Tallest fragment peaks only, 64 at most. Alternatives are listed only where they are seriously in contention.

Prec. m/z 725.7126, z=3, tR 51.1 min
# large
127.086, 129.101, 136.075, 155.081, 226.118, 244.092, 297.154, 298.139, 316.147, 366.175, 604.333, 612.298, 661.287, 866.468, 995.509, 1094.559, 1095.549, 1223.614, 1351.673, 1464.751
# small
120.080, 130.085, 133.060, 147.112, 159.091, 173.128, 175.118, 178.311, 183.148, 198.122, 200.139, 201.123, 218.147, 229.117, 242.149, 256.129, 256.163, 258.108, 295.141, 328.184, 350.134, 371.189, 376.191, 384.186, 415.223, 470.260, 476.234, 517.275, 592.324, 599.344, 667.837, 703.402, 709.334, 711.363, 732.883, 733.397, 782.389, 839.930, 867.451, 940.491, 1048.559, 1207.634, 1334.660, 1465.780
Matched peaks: a2 127.086 | y1-H2O 129.101 | y1-NH3 130.085 | imm. Y 136.075 | y1 147.112 | b2 155.081 | a3 198.122 | y2-H2O 200.139 | y2-NH3 201.123 | y2 218.147 | b3 226.118 | int LD 229.117 | int IQ 242.149 | int QE 258.108 | b4 297.154 | int SLD-H2O 298.139 | int SLD 316.147 | int LDV 328.184 | b5-H2O 366.175 | int IQE 371.189 | b5 384.186 | int VIQE 470.260 | y4 476.234 | y5 604.333 | b7 612.298 | y11-NH3++ 667.837 | y6 703.402 | b8 711.363 | y12++ 732.883 | y14++ 839.930 | y7 866.468 | y8 995.509 | y9 1094.559 | y10 1223.614 | y11-NH3 1334.660 | y11 1351.673 | y12 1464.751
Interpretation: (+26)-AGAASLDVIQEVEYVKEEAK [fairly confident]
Matched intensity: 70%
Backbone bonds with an ion: 17 of 19
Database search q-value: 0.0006
Residues the ladder does not order: A1-G2

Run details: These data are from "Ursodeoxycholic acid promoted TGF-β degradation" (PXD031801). The sample analysed here came from Mus musculus. Protease used: trypsin. Acquisition details: instrument Orbitrap Fusion Lumos, fragmentation HCD.